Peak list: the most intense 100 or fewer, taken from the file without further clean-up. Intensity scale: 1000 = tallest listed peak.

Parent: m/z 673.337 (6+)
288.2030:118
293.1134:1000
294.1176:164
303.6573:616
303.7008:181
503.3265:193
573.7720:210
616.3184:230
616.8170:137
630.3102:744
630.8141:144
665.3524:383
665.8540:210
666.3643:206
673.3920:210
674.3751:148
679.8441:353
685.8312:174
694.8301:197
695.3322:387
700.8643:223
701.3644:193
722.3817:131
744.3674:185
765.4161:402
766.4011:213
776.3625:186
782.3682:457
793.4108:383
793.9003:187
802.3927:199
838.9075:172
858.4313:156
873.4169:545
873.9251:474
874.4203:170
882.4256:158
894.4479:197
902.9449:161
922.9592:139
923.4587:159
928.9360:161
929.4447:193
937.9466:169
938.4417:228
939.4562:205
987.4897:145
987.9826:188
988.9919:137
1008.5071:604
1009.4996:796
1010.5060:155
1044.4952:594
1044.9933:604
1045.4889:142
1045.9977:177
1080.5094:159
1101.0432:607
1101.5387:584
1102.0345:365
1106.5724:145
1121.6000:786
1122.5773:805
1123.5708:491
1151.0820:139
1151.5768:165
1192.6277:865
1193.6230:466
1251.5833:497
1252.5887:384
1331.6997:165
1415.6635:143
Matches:
#1 LAYEIQDFREGLYHVINVETEDAHALNEFDRLSK: 0.90
Modified residues: none
Elemental formula: C180H272N48O58
Calculated mass: 4033.9810 Da
Intensity explained: 48%
Cleavages seen: 13 of 33
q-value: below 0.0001
Observed mass: 4033.978 Da
Ion assignments: 503.33 [y4], 765.42 [y6], 894.45 [y7], 1008.51 [y8], 1121.60 [y9], 1192.63 [y10], 665.35 [y11²⁺], 700.86 [y12²⁺], 873.42 [y15²⁺], 937.95 [y16²⁺], 987.49 [y17²⁺], 1044.50 [y18²⁺], 1101.04 [y19²⁺], 928.94 [y16-H2O²⁺], 1009.50 [prec⁴⁺], 665.85 [y11²⁺+i], 701.36 [y12²⁺+i], 873.93 [y15²⁺+i], 874.42 [y15²⁺+2i], 929.44 [y16-H2O²⁺+i], 938.44 [y16²⁺+i], 987.98 [y17²⁺+i], 1044.99 [y18²⁺+i], 1045.49 [y18²⁺+2i], 1046.00 [y18²⁺+3i], 1101.54 [y19²⁺+i], 1102.03 [y19²⁺+2i], 1193.62 [y10+i]

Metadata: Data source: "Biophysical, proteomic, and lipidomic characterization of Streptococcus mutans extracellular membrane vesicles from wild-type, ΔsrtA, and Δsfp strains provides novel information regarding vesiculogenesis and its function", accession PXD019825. This one is from Streptococcus mutans serotype C. The digesting enzyme was trypsin. Instrument = Q Exactive HF.